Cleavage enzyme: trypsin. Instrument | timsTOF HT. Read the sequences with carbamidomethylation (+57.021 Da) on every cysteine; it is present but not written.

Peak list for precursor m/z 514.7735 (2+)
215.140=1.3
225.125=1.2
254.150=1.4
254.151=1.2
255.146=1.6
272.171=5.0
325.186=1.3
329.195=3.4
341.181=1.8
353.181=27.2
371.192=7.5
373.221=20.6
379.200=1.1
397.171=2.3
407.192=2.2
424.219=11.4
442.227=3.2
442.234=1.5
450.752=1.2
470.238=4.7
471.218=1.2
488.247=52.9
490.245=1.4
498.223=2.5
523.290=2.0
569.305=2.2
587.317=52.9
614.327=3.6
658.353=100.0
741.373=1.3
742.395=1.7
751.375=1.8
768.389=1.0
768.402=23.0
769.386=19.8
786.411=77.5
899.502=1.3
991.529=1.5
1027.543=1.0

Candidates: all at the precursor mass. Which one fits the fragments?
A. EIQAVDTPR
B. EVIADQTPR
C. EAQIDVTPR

(A)

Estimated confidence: confident
Marked peaks: y6 at 658.353; y7 at 786.411; y5 at 587.317; y4 at 488.247; b3-H2O at 353.181; y7-H2O at 768.402; y3 at 373.221; y7-NH3 at 769.386; b4-H2O at 424.219; b3 at 371.192; y2 at 272.171; y4-H2O at 470.238; b4 at 442.227; y5-H2O at 569.305; b5-H2O at 523.290; y2-NH3 at 255.146; a2 at 215.140; y8 at 899.502; y4-NH3 at 471.218; b2-H2O at 225.125